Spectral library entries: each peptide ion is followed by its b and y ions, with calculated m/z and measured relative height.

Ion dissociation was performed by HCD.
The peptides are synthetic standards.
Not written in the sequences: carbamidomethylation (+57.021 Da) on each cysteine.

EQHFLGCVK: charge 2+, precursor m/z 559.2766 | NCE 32
[147.113] 0.294 = y1;
[246.181] 0.134 = y2;
[258.108] 0.073 = b2;
[356.674] 0.008 = b6++;
[395.167] 0.255 = b3;
[406.212] 0.069 = y3;
[430.726] 1.000 = y7++;
[463.233] 0.457 = y4;
[494.755] 0.029 = y8++;
[542.236] 0.129 = b4;
[576.317] 0.585 = y5;
[655.320] 0.046 = b5;
[712.341] 0.049 = b6;
[723.386] 0.800 = y6;
[860.445] 0.501 = y7;
[872.372] 0.080 = b7;
[971.440] 0.029 = b8

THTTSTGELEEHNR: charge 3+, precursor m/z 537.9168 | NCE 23
[175.119] 0.024 = y1;
[213.614] 0.031 = y3++;
[239.114] 0.504 = b2;
[278.135] 0.028 = y4++;
[289.162] 0.040 = y2;
[340.162] 0.087 = b3;
[342.657] 0.045 = y5++;
[399.199] 0.106 = y6++;
[408.180] 0.045 = b8++;
[426.221] 0.077 = y3;
[492.231] 0.028 = y8++;
[529.243] 0.109 = b10++;
[555.263] 0.083 = y4;
[586.271] 0.069 = y10++;
[636.794] 0.178 = y11++;
[662.294] 0.034 = b12++;
[684.306] 0.158 = y5;
[686.310] 0.035 = b7;
[687.318] 1.000 = y12++;
[815.353] 0.138 = b8;
[928.437] 0.039 = b9

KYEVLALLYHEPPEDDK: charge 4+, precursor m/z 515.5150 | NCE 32
[147.113] 0.321 = y1;
[211.108] 0.025 = b3++;
[262.140] 0.383 = y2;
[292.166] 0.064 = b2;
[302.135] 0.023 = y5++;
[317.184] 0.019 = b5++;
[350.661] 0.052 = y6++;
[377.165] 0.097 = y9+++;
[377.167] 0.097 = y3;
[421.208] 0.145 = b3;
[476.233] 0.078 = y12+++;
[483.712] 0.433 = y8++;
[520.277] 0.779 = b4;
[565.243] 0.347 = y9++;
[603.262] 0.179 = y5;
[621.786] 0.396 = y10++;
[633.361] 0.365 = b5;
[678.328] 0.355 = y11++;
[680.369] 0.033 = b11++;
[700.315] 1.000 = y6;
[704.398] 0.337 = b6;
[713.846] 0.383 = y12++;
[728.895] 0.027 = b12++;
[770.388] 0.056 = y13++;
[817.482] 0.116 = b7;
[829.357] 0.182 = y7;
[966.416] 0.119 = y8;
[1129.480] 0.073 = y9

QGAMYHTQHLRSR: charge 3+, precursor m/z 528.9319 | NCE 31
[175.119] 0.147 = y1;
[186.087] 0.053 = b2;
[257.124] 0.126 = b3;
[334.701] 0.032 = y5++;
[398.730] 0.090 = y6++;
[449.254] 0.545 = y7++;
[517.784] 1.000 = y8++;
[599.315] 0.901 = y9++;
[664.836] 0.412 = y10++;
[700.354] 0.456 = y11++;
[705.838] 0.044 = b12++;
[728.865] 0.458 = y12++

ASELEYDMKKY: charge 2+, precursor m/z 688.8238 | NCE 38
[159.076] 0.580 = b2;
[182.081] 0.338 = y1;
[288.119] 0.731 = b3;
[310.176] 1.000 = y2;
[342.673] 0.009 = y5++;
[401.203] 0.147 = b4;
[424.205] 0.045 = y6++;
[438.271] 0.534 = y3;
[488.726] 0.013 = y7++;
[530.246] 0.034 = b5;
[545.268] 0.046 = y8++;
[569.312] 0.293 = y4;
[598.287] 0.008 = b10++;
[684.339] 0.198 = y5;
[808.336] 0.010 = b7;
[847.402] 0.262 = y6;
[976.444] 0.206 = y7;
[1089.529] 0.104 = y8;
[1218.571] 0.018 = y9;
[1305.603] 0.008 = y10

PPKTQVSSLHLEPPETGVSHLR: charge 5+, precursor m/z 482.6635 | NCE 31
[175.119] 0.185 = y1;
[195.113] 0.076 = b2;
[213.135] 0.111 = y3++;
[256.651] 0.239 = y4++;
[257.149] 0.052 = y7+++;
[288.203] 0.129 = y2;
[306.185] 0.075 = y5++;
[326.195] 0.021 = b6++;
[332.514] 0.026 = y9+++;
[334.696] 0.098 = y6++;
[359.201] 0.317 = b10+++;
[364.865] 0.324 = y10+++;
[385.219] 0.158 = y7++;
[396.896] 0.075 = b11+++;
[413.227] 0.028 = b8++;
[425.262] 0.210 = y3;
[439.910] 0.455 = b12+++;
[469.769] 0.053 = b9++;
[472.261] 0.775 = b13+++;
[491.260] 0.053 = y13+++;
[498.267] 0.328 = y9++;
[504.612] 0.158 = b14+++;
[512.294] 0.769 = y4;
[538.298] 0.438 = b10++;
[546.793] 1.000 = y10++;
[547.626] 0.091 = b15+++;
[552.314] 0.030 = b5;
[581.309] 0.067 = b16+++;
[586.976] 0.209 = y16+++;
[594.840] 0.103 = b11++;
[600.316] 0.039 = b17+++;
[659.362] 0.388 = b12++;
[668.384] 0.263 = y6;
[707.888] 0.205 = b13++;
[756.414] 0.127 = b14++;
[769.432] 0.206 = y7;
[820.936] 0.095 = b15++;
[898.474] 0.054 = y8;
[938.531] 0.070 = b9;
[995.527] 0.095 = y9;
[1092.580] 0.032 = y10

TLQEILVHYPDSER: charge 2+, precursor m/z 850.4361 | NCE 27
[175.119] 0.108 = y1;
[215.139] 0.092 = b2;
[343.198] 0.135 = b3;
[391.194] 0.270 = y3;
[452.201] 0.027 = y7++;
[472.240] 0.353 = b4;
[558.278] 0.029 = y9++;
[585.324] 0.247 = b5;
[603.273] 0.497 = y5;
[614.820] 0.125 = y10++;
[679.341] 0.067 = y11++;
[698.408] 0.207 = b6;
[743.370] 0.346 = y12++;
[766.337] 0.454 = y6;
[797.477] 0.098 = b7;
[799.912] 0.076 = y13++;
[903.396] 1.000 = y7;
[934.536] 0.150 = b8;
[1002.464] 0.542 = y8;
[1097.599] 0.211 = b9;
[1115.548] 0.546 = y9;
[1228.632] 0.189 = y10;
[1309.679] 0.081 = b11;
[1357.675] 0.177 = y11;
[1485.733] 0.069 = y12;
[1525.753] 0.018 = b13

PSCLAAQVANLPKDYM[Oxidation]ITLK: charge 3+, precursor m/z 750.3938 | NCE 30
[147.113] 0.323 = y1;
[185.092] 0.688 = b2;
[260.197] 0.313 = y2;
[345.123] 1.000 = b3;
[361.245] 0.306 = y3;
[450.231] 0.056 = y7++;
[458.207] 0.511 = b4;
[474.329] 0.089 = y4;
[514.278] 0.040 = y8++;
[529.244] 0.408 = b5;
[562.805] 0.479 = y9++;
[600.281] 0.284 = b6;
[619.347] 0.067 = y10++;
[621.364] 0.046 = y5;
[676.368] 0.112 = y11++;
[711.887] 0.226 = y12++;
[728.340] 0.392 = b7;
[733.377] 0.070 = b14++;
[761.421] 0.240 = y13++;
[784.427] 0.183 = y6;
[814.909] 0.035 = b15++;
[825.450] 0.245 = y14++;
[827.408] 0.242 = b8;
[860.969] 0.651 = y15++;
[896.487] 0.907 = y16++;
[898.445] 0.125 = b9;
[899.454] 0.169 = y7;
[953.029] 0.360 = y17++;
[1012.488] 0.141 = b10;
[1027.549] 0.080 = y8;
[1033.045] 0.288 = y18++;
[1076.561] 0.398 = y19++;
[1124.602] 0.799 = y9;
[1237.686] 0.095 = y10;
[1351.729] 0.134 = y11;
[1422.766] 0.184 = y12;
[1521.834] 0.055 = y13

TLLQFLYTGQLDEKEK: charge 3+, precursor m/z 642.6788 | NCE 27
[147.113] 0.024 = y1;
[215.139] 0.400 = b2;
[267.150] 0.003 = y4++;
[276.155] 0.014 = y2;
[324.664] 0.002 = y5++;
[328.223] 0.057 = b3;
[381.206] 0.004 = y6++;
[404.250] 0.021 = y3;
[445.235] 0.003 = y7++;
[456.282] 0.020 = b4;
[473.746] 0.018 = y8++;
[524.269] 0.038 = y9++;
[533.293] 0.027 = y4;
[603.350] 0.017 = b5;
[605.801] 0.100 = y10++;
[648.320] 0.044 = y5;
[662.343] 0.130 = y11++;
[716.434] 0.012 = b6;
[735.877] 0.452 = y12++;
[761.404] 0.042 = y6;
[799.907] 0.364 = y13++;
[856.449] 1.000 = y14++;
[879.497] 0.005 = b7;
[889.463] 0.019 = y7;
[890.462] 0.005 = b15++;
[912.991] 0.036 = y15++;
[946.484] 0.079 = y8;
[1047.532] 0.091 = y9;
[1210.595] 0.082 = y10;
[1323.679] 0.033 = y11;
[1470.747] 0.038 = y12

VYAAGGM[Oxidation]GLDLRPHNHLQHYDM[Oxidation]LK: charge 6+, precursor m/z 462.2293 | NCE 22
[147.113] 0.018 = y1;
[263.139] 0.112 = b2;
[334.176] 0.058 = b3;
[343.165] 0.015 = y5++;
[405.213] 0.027 = b4;
[407.232] 0.009 = y3;
[411.694] 0.014 = y6++;
[438.880] 0.019 = y10+++;
[462.235] 1.000 = b5;
[519.256] 0.175 = b6;
[522.259] 0.131 = y4;
[532.266] 0.045 = y8++;
[600.795] 0.018 = y9++;
[606.646] 0.109 = y14+++;
[606.974] 0.092 = b17+++;
[644.988] 0.151 = y15+++;
[685.323] 0.022 = y5;
[701.690] 0.084 = y17+++;
[788.716] 0.033 = y20+++